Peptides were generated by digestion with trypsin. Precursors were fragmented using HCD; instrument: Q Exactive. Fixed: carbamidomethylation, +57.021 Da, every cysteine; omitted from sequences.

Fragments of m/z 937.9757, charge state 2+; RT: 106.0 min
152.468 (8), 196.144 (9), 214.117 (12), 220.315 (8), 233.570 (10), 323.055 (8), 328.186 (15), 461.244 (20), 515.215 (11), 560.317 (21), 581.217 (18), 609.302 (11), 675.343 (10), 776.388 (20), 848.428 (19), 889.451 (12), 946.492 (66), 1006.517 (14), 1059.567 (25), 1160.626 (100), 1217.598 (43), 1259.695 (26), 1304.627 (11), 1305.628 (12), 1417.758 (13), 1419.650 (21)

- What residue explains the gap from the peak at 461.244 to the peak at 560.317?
  Gap: 99.073 | Match: valine (V) | Residue mass: 99.068

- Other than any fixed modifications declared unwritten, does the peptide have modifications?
  No modifications to list.

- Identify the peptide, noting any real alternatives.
  VNEDGTVTLGLTDVGQTR
Estimated confidence: almost certain, 99%

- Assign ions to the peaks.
  214.117 b2+, 461.244 y4+, 515.215 b5+, 560.317 y5+, 675.343 y6+, 776.388 y7+, 946.492 y9+, 1059.567 y10+, 1160.626 y11+, 1259.695 y12+, 1417.758 y14+

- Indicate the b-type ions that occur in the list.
  b2 and b5.